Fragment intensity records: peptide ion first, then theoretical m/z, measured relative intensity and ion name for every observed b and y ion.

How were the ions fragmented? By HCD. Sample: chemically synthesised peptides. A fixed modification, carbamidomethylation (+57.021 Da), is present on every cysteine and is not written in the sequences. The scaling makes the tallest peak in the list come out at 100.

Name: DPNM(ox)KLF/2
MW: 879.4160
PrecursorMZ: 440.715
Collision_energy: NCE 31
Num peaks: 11
166.086 100 y1+
213.087 11 b2+
279.170 10 y2+
327.130 10 b3+
383.202 27 y6++
407.265 15 y3+
474.165 12 b4+
554.301 8 y4+
602.260 11 b5+
668.344 14 y5+
715.344 7 b6+

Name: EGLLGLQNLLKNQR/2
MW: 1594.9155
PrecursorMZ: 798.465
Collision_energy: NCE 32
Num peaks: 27
175.119 12 y1+
187.071 27 b2+
300.155 44 b3+
303.178 8 y2+
413.239 4 b4+
417.220 28 y3+
443.267 4 y7++
470.261 12 b5+
507.296 6 y8++
545.315 31 y4+
563.838 7 y9++
583.345 6 b6+
592.349 32 y10++
648.891 32 y11++
658.399 29 y5+
705.433 8 y12++
711.404 3 b7+
733.944 9 y13++
771.484 17 y6+
825.446 3 b8+
885.526 52 y7+
938.531 4 b9+
1013.585 67 y8+
1051.615 4 b10+
1126.669 21 y9+
1183.691 100 y10+
1296.775 18 y11+

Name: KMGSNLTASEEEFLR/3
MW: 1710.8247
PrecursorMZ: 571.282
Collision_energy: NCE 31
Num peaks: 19
175.119 30 y1+
288.203 17 y2+
366.689 4 b7++
435.271 28 y3+
455.219 3 y7++
518.239 13 b5+
564.314 44 y4+
631.323 30 b6+
693.357 100 y5+
698.341 9 y12++
732.371 26 b7+
792.372 42 y14++
803.408 26 b8+
822.399 42 y6+
890.440 8 b9+
909.431 63 y7+
980.468 23 y8+
1019.483 5 b10+
1081.516 4 y9+

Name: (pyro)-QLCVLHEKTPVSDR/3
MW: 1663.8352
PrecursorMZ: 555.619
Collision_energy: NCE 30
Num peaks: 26
175.119 12 y1+
225.123 4 b2+
287.153 64 y5++
337.677 11 y6++
377.178 23 y3+
385.154 45 b3+
401.725 2 y7++
466.246 5 y8++
476.246 17 y4+
484.222 14 b4+
496.255 3 b8++
534.775 33 y9++
546.779 34 b9++
573.299 100 y5+
591.317 44 y10++
595.305 5 b10++
640.852 29 y11++
674.347 18 y6+
720.867 19 y12++
734.365 8 b6+
745.869 2 b13++
802.442 5 y7+
863.408 10 b7+
931.484 5 y8+
991.503 19 b8+
1092.551 6 b9+

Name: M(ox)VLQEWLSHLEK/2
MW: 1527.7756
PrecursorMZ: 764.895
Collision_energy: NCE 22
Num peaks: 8
247.111 100 b2+
360.195 100 b3+
613.330 100 y5+
641.843 100 y10++
912.494 50 y7+
1041.536 50 y8+
1169.595 100 y9+
1282.679 100 y10+

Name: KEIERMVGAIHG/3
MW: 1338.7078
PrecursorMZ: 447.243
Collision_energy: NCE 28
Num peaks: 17
213.098 43 y2+
258.145 2 b2+
326.182 3 y3+
328.690 2 b5++
420.729 3 y8++
443.744 3 b7++
454.241 9 y5+
472.255 1 b8++
485.250 10 y9++
500.271 2 b4+
507.774 25 b9++
541.792 57 y10++
553.309 2 y6+
564.316 33 b10++
606.314 100 y11++
684.350 1 y7+
1014.540 9 b9+

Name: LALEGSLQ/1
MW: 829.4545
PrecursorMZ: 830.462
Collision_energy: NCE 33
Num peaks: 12
147.076 100 y1+
185.128 81 b2+
260.160 70 y2+
298.213 50 b3+
347.193 8 y3+
404.214 27 y4+
427.255 23 b4+
484.277 10 b5+
533.257 18 y5+
571.309 35 b6+
646.341 25 y6+
684.393 8 b7+

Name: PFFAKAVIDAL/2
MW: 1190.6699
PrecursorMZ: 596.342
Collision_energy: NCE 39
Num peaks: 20
132.102 64 y1+
203.139 36 y2+
245.128 100 b2+
318.166 4 y3+
331.687 5 b6++
381.221 7 b7++
392.197 55 b3+
431.250 2 y4+
437.763 1 b8++
463.234 37 b4+
474.282 1 y9++
495.276 3 b9++
591.329 20 b5+
662.366 35 b6+
729.451 3 y7+
761.434 18 b7+
800.488 2 y8+
874.519 4 b8+
989.545 3 b9+
1060.583 1 b10+

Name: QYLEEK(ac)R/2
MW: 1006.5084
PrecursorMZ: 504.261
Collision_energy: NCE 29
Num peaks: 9
175.119 14 y1+
292.129 11 b2+
345.224 21 y2+
358.701 12 y5++
405.213 6 b3+
474.267 62 y3+
603.310 93 y4+
716.394 100 y5+
879.457 13 y6+

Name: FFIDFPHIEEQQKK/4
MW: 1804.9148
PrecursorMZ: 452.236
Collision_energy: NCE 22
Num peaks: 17
147.113 1 y1+
295.144 22 b2+
347.189 1 y8+++
379.540 2 y9+++
428.563 11 y10+++
451.751 4 y7++
466.905 13 y11+++
504.600 81 y12+++
520.280 9 y8++
523.255 3 b4+
553.623 22 y13+++
568.807 33 y9++
642.341 38 y10++
699.854 100 y11++
756.396 8 y12++
789.410 2 y6+
902.494 1 y7+

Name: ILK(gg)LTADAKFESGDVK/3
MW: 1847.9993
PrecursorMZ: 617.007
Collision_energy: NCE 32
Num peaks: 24
147.113 62 y1+
227.175 34 b2+
246.181 100 y2+
418.230 5 y4+
455.237 12 y8++
469.313 50 b3+
490.756 26 y9++
505.262 27 y5+
548.269 11 y10++
582.397 7 b4+
583.788 12 y11++
634.304 67 y6+
690.854 76 y13++
781.373 81 y7+
811.923 95 y14++
868.465 57 y15++
869.509 7 b7+
909.468 25 y8+
940.546 6 b8+
980.505 25 y9+
1095.532 18 y10+
1166.569 18 y11+
1267.616 33 y12+
1380.701 11 y13+

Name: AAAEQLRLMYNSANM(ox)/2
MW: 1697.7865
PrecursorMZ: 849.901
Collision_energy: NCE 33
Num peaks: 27
143.081 18 b2+
166.053 61 y1+
214.119 13 b3+
280.096 100 y2+
343.161 8 b4+
351.133 13 y3+
427.248 3 b8++
438.165 9 y4+
471.220 5 b5+
492.768 2 b9++
552.208 5 y5+
574.300 3 b10++
584.304 5 b6+
631.322 2 b11++
674.838 4 b12++
715.272 5 y6+
740.405 28 b7+
853.489 19 b8+
984.530 53 b9+
1115.497 5 y9+
1147.593 34 b10+
1228.581 3 y10+
1261.636 30 b11+
1348.668 16 b12+
1356.640 2 y11+
1419.705 27 b13+
1533.748 10 b14+

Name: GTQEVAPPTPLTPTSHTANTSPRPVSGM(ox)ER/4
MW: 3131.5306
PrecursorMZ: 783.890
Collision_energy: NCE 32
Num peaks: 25
159.076 3 b2+
175.119 6 y1+
287.135 6 b3+
416.178 13 b4+
515.246 9 b5+
586.283 7 b6+
616.806 1 y11++
647.646 6 y18+++
681.329 3 y19+++
709.346 1 y13++
751.374 14 y21+++
759.870 4 y14++
785.057 3 y22+++
813.747 1 b24+++
817.408 3 y23+++
849.759 100 y24+++
871.916 3 y16++
873.438 4 y25+++
922.439 3 y17++
970.966 23 y18++
1021.490 9 y19++
1078.032 1 y20++
1126.558 24 y21++
1177.082 4 y22++
1225.608 10 y23++